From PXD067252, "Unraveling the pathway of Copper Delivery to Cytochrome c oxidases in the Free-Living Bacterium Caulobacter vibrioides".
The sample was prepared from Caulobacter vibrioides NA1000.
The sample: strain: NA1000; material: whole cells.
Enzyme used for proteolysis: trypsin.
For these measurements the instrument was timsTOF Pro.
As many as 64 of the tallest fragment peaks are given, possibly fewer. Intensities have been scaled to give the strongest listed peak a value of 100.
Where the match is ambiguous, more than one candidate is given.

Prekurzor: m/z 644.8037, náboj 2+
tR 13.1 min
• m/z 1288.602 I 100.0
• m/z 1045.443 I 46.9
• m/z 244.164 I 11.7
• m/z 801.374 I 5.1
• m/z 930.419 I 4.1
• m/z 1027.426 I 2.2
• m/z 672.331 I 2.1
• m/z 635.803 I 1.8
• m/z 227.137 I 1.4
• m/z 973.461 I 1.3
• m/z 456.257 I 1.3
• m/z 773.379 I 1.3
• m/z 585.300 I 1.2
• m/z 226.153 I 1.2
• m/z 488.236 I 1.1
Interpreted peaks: 226.153: y2-H2O | 227.137: y2-NH3 | 244.164: y2 | 456.257: b4 | 488.236: y4 | 585.300: b5 | 635.803: precursor-H2O^2 | 672.331: b6 | 773.379: a7 | 801.374: b7 | 930.419: b8 | 1027.426: b9-H2O | 1045.443: b9 | 1288.602: precursor
Peptide call: ALRDESEEDPK - very high
Mods: none | Share of listed intensity explained: 99% | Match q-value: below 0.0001 | Source protein: Succinate--CoA ligase [ADP-forming] subunit beta (sucC, B8GYZ1) | Protein positions: 241-251 | Taxon: Caulobacter vibrioides | Residues whose order the peaks leave open: A1-D4, P10-K11